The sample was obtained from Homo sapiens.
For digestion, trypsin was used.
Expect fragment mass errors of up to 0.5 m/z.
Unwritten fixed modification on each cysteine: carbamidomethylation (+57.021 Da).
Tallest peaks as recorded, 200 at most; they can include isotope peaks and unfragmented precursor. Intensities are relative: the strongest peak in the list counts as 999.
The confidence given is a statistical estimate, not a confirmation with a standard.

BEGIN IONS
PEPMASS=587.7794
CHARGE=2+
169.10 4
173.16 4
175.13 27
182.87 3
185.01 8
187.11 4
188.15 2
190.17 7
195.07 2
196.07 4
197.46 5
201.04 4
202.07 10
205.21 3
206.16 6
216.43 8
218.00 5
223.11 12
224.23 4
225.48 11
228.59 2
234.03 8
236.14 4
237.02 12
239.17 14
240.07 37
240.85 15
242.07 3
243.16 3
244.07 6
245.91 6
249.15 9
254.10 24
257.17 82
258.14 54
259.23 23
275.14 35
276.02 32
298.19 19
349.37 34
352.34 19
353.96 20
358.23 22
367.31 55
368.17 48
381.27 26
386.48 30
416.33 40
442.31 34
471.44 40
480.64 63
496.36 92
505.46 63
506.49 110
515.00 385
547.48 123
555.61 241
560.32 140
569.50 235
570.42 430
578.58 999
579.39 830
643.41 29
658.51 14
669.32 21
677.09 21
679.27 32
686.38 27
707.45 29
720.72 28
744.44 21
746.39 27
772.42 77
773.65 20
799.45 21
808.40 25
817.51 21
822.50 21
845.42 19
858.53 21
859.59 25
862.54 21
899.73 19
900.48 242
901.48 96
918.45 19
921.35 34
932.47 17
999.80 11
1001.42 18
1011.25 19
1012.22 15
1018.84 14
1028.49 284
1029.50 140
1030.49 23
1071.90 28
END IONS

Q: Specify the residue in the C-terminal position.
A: Q = glutamine.

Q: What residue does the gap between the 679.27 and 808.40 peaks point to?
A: That is a gap of 129.13, so it matches glutamate (E) (residue mass 129.04).

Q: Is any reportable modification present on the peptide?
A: Yes, specifically oxidation on M5.

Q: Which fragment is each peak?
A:
275.14 → y2
679.27 → y5
808.40 → y6
921.35 → y7
254.10 → b2
367.31 → b3
496.36 → b4
643.41 → b5
772.42 → b6
900.48 → b7
1028.49 → b8
515.00 → b8^2
257.17 → y2-H2O
349.37 → b3-H2O
744.44 → a6
578.58 → p-H2O^2
901.48 → b7 13C
1029.50 → b8 13C

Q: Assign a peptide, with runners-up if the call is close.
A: RPLEM(+15.99)EQQQ
How sure: very high

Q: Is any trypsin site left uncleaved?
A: Count: 0.